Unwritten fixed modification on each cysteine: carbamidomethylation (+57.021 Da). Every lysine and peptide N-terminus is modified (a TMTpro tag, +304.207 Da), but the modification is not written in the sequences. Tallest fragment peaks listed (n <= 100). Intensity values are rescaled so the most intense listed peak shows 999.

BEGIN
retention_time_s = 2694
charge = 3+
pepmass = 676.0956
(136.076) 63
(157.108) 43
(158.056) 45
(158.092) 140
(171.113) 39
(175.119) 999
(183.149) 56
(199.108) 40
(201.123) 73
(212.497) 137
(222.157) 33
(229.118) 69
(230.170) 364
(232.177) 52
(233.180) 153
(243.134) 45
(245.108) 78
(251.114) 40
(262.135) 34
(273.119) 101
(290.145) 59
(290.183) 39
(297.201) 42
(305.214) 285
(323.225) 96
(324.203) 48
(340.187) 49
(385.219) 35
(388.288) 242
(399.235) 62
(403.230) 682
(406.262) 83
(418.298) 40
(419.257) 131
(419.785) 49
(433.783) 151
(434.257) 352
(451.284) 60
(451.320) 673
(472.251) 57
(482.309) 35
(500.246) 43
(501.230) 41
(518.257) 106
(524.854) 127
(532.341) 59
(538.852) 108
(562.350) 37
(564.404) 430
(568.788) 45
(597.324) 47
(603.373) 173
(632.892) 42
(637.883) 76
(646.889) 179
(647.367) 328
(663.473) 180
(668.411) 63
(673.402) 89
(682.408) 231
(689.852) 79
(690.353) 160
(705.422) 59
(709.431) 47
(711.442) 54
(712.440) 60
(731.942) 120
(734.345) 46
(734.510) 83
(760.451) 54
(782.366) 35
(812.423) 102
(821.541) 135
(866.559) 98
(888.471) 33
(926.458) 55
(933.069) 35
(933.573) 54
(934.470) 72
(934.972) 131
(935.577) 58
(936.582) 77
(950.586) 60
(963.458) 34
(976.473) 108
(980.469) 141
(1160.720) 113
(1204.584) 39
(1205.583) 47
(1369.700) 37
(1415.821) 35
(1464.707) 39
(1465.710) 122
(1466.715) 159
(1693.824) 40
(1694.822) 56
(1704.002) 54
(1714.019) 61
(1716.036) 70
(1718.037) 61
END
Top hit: EKPIESAVIK
Confidence: 0.99
Alternative assignments: none in contention
Error: -0.3 ppm | Matched intensity: 34% | Bonds covered: 9 of 9
Matched peaks: 305.214 cleaved tag, 340.187 int. PIE, 406.262 a1, 433.783 b2++, 434.257 b1, 451.320 y1, 482.309 b3++, 532.341 y7++, 538.852 b4++, 564.404 y2, 597.324 int. PIESAV, 603.373 b5++, 637.883 b6-H2O++, 646.889 b6++, 663.473 y3, 673.402 b7-H2O++, 682.408 b7++, 731.942 b8++, 734.510 y4, 821.541 y5, 866.559 b2, 950.586 y6, 1160.720 y8

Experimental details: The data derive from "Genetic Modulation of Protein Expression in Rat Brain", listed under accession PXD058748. Sample organism: Rattus norvegicus. Experimental condition: material: whole brain. Protease used: trypsin. Data were collected with HCD fragmentation on Orbitrap Fusion.